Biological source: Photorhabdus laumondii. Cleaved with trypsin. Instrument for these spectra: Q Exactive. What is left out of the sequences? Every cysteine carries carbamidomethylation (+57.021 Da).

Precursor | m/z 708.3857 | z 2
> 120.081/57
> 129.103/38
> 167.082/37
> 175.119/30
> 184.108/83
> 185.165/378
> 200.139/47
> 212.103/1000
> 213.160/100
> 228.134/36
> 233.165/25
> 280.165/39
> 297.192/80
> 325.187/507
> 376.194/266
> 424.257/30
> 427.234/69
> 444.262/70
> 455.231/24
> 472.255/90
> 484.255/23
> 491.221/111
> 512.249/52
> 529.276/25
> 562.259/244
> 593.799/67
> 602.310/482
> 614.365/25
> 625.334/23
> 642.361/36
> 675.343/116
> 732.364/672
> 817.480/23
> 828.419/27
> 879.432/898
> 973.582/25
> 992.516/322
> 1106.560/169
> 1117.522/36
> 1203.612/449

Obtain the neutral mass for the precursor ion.
It comes to 1414.757 Da, via (m/z − 1.00728) × 2.

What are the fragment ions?
y1 +R at 175.119 | y4 +GGS at 376.194 | y5 +D at 491.221 | y6 +A at 562.259 | y7 +L at 675.343 | y8 +G at 732.364 | y9 +F at 879.432 | y10 +I at 992.516 | y11 +N at 1106.560 | y12 +P at 1203.612 | y12^2 at 602.310 | b2 +VI at 213.160 | b4 +PN at 424.257 | y12-NH3^2 at 593.799 | a2 at 185.165 | internal-PN-CO at 184.108 | internal-NI-CO at 200.139 | internal-PN at 212.103 | internal-NI at 228.134 | internal-IPN at 325.187 | internal-PNIF at 472.255 | internal-PNIFG at 529.276 | internal-PNIFGL at 642.361 | imm F at 120.081

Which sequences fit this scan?
  VIPNIFGLADGGSR [almost certain]